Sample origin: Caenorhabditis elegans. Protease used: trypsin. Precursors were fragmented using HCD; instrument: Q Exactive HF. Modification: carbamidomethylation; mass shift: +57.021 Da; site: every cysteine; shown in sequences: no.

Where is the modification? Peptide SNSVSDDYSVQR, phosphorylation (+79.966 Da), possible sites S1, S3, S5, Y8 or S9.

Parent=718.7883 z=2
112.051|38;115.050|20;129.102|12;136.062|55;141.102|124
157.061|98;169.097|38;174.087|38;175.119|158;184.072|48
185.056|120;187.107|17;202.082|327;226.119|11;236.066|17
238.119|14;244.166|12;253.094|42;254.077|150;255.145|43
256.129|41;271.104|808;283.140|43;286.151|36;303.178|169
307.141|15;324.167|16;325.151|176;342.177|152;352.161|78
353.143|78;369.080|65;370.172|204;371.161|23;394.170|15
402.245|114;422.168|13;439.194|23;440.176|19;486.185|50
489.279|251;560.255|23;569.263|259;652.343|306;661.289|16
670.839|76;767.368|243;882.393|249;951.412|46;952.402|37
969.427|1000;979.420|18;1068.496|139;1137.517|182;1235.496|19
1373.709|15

Answer: S3 (SNS[+79.9663]VSDDYSVQR). Checked against b2 at 202.082 and y10 at 1235.496: S3 fits, no fit for S1. The site that agrees with b3 at 369.080, y8 at 969.427 and y9 at 1068.496 is S3 and not S5. Localization to S3 is in line with y5 at 652.343, y7 at 882.393 and y8 at 969.427; localization to Y8 is not.

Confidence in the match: confident
Assigned peaks: 969.427 -> y8, 271.104 -> b3-H3PO4, 202.082 -> b2, 652.343 -> y5, 569.263 -> y10-H3PO4(2+), 489.279 -> y4, 882.393 -> y7, 767.368 -> y6, 370.172 -> b4-H3PO4, 1137.517 -> y10-H3PO4, 303.178 -> y2, 175.119 -> y1, 1068.496 -> y9, 185.056 -> b2-NH3, 402.245 -> y3, 369.080 -> b3, 184.072 -> b2-H2O, 951.412 -> y8-H2O, 169.097 -> int. VS-H2O, 174.087 -> a2, 952.402 -> y8-NH3, 286.151 -> y2-NH3, 1235.496 -> y10, 187.107 -> int. VS